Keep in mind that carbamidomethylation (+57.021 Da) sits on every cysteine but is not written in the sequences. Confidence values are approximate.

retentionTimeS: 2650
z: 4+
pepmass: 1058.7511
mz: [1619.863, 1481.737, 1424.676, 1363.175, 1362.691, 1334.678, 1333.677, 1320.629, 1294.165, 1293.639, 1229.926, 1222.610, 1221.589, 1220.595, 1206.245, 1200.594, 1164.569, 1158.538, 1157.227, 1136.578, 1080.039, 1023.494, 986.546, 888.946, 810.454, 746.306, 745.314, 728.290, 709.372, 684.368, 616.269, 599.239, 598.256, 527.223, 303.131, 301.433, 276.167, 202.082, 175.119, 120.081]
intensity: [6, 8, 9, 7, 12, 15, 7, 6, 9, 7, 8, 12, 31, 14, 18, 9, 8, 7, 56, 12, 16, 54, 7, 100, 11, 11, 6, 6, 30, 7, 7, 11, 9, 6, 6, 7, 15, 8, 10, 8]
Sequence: SNTGGQAFPQCVFDHWQILPGDPFDSTSRPSQVVAETR (confidence 90%)
Formula: C185H275N53O60S
Monoisotopic mass: 4230.9818 Da
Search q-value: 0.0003
Source protein: Elongation factor 2 (EEF2, F6UUS3)
Protein positions: 802-839
Organism: Equus caballus
Order not fixed by the main ion series: S1-N2, G4-Q6, P9-H15, W16-Q17, P20-D22, P23-D25, S26-E36
Assigned peaks:
175.12,y1
276.17,y2
709.37,y13++
888.95,y16++
1023.49,y19++
1080.04,y20++
1136.58,y21++
1293.64,y23++
1157.23,y30+++
1206.25,y31+++
1229.93,y32+++
202.08,b2
303.13,b3
616.27,b7
527.22,b6-H2O
598.26,b7-H2O
599.24,b7-NH3
746.31,b8-NH3
120.08,Imm-F

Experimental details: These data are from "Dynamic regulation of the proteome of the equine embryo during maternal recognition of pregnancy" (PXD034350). This one is from Equus caballus. The study examines how the proteome and transcriptome of the equine embryo change during maternal recognition of pregnancy. Embryos were collected by uterine flushing from mares on days 10 to 13 after ovulation, and proteins were compared mainly between small (≤5 mm) and large (≥7 mm) embryos. Sample conditions: material: embryo (conceptus). The protein sample was treated with trypsin for digestion. Peptides were fragmented with HCD and the spectra were recorded on Q Exactive HF.